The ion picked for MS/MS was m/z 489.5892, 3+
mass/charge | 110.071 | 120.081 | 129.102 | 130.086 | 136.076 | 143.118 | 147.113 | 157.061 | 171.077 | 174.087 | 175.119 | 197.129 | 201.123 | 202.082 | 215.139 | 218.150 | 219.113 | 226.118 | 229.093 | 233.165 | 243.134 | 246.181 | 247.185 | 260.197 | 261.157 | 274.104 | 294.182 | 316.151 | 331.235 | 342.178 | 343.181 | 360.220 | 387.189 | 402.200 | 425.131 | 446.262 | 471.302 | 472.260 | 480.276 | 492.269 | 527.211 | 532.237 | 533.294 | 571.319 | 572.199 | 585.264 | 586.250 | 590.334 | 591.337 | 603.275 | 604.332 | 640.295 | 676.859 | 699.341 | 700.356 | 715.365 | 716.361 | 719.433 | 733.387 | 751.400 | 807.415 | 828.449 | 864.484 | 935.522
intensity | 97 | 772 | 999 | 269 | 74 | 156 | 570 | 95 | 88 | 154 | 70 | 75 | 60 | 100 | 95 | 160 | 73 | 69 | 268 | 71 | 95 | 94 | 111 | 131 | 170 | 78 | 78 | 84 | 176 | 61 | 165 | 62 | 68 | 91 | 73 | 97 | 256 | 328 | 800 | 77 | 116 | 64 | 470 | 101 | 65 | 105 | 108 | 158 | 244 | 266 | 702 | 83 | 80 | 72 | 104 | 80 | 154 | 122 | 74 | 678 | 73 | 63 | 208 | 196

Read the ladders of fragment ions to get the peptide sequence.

The precursor's neutral mass is 1465.746 Da, given m/z 489.5892 and charge 3+.

y ladder, starting at 19.018 for water plus a proton, read from the C-terminus:
y1 147.113: +128.095 = K
y2 218.150: +71.037 = A
y3 331.235: +113.085 = L/I
y4 446.262: +115.027 = possibly D
y5 533.294: +87.032 = S
y6 604.332: +71.038 = A
y7 751.400: +147.068 = F
y8 864.484: +113.084 = L/I
y9 935.522: +71.038 = A
End of the y ladder to MH+: 531.23 = unidentified residues

The b series is read from the N-terminus and starts from a proton (1.007):
b2 202.082: +201.075 = a gap that may be N + S (this step gives no order)
b ion 532.237: +330.155 = unidentified residues
b ion 603.275: +71.038 = A
b ion 716.361: +113.086 = L/I

Reading, N- to C-terminus: <201.075><330.155>ALFAS<115.027>LAK (unresolved stretches are given as masses). Each L may be isoleucine.

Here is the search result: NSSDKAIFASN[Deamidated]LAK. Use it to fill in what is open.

201.075: NS, 201.075 by calculation
330.155: SDK, 330.154 by calculation
115.027: N[Deamidated], 115.027 by calculation
Peptide mass: 1465.741 Da (calculated).

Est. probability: 99%
Labelled peaks:
120.081  immonium F
129.102  y1-H2O
130.086  y1-NH3
147.113  y1
174.087  a2
201.123  y2-NH3
202.082  b2
218.150  y2
219.113  internal FA
233.165  internal IF-CO
261.157  internal IF
274.104  internal ASN[Deamidated]
316.151  internal SN[Deamidated]L
331.235  y3
387.189  internal ASN[Deamidated]L
402.200  internal SDKA
446.262  y4
532.237  b5
533.294  y5
585.264  b6-H2O
586.250  b6-NH3
603.275  b6
604.332  y6
676.859  y13 2+
716.361  b7
733.387  y7-H2O
751.400  y7
864.484  y8
935.522  y9